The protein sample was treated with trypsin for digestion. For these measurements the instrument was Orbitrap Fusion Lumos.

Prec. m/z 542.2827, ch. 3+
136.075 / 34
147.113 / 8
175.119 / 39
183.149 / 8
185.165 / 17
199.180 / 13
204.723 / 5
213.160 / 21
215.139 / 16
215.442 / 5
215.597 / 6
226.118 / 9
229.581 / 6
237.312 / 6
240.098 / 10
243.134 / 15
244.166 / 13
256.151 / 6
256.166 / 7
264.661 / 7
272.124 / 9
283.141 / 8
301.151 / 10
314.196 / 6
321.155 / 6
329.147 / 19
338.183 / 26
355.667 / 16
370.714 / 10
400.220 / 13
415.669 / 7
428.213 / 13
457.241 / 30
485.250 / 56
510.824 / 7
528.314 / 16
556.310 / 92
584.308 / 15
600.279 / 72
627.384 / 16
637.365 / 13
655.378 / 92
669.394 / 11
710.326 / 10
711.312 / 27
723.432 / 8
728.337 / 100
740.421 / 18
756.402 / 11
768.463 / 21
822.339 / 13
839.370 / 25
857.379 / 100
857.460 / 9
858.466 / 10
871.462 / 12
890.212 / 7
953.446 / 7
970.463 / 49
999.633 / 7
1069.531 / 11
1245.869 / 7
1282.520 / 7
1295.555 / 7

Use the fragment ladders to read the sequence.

The precursor at m/z 542.2827, charge 3+, has a neutral mass of 1623.826 Da.

y ladder as read from the C-terminus, with water plus a proton (19.018) as the base:
y1 175.119: +156.101 = R
y2 338.183: +163.064 = Y
y3 485.250: +147.067 = F
y4 600.279: +115.029 = D
y5 728.337: +128.058 = Q
y6 857.379: +129.042 = E
y7 970.463: +113.084 = L/I
y8 1069.531: +99.068 = V
From the last y ion up to MH+: 555.30 = a gap, not read here

b series from the N-terminal end, starting value H+ (1.007):
b ion 400.220: +399.213 = a gap, not read here
b ion 457.241: +57.021 = G
b ion 556.310: +99.069 = V
b ion 655.378: +99.068 = V
b ion 768.463: +113.085 = L/I

These steps get as far as (399.213 Da)GVVLEQDFYR, leaving the gaps open. L is written for L/I.

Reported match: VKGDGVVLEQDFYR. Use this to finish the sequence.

399.213 Da is VKGD, whose residues add up to 399.212.
Calculated mass 1623.826 Da; observed 1623.826 Da.

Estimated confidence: 99%
Fragment matches: Y immonium = 136.08 | y1 = 175.12 | VL-CO internal = 185.17 | VL internal = 213.16 | LE-CO internal = 215.14 | LE internal = 243.13 | GVV internal = 256.17 | DGV internal = 272.12 | KGD internal = 301.15 | y2-NH3 = 321.16 | GDGV internal = 329.15 | y2 = 338.18 | y5-H2O++ = 355.67 | b4 = 400.22 | b5 = 457.24 | y3 = 485.25 | a6 = 528.31 | b6 = 556.31 | y4 = 600.28 | a7 = 627.38 | b7-H2O = 637.37 | b7 = 655.38 | y5-H2O = 710.33 | y5-NH3 = 711.31 | y5 = 728.34 | b8 = 768.46 | y6-H2O = 839.37 | y6 = 857.38 | y7-NH3 = 953.45 | y7 = 970.46 | y8 = 1069.53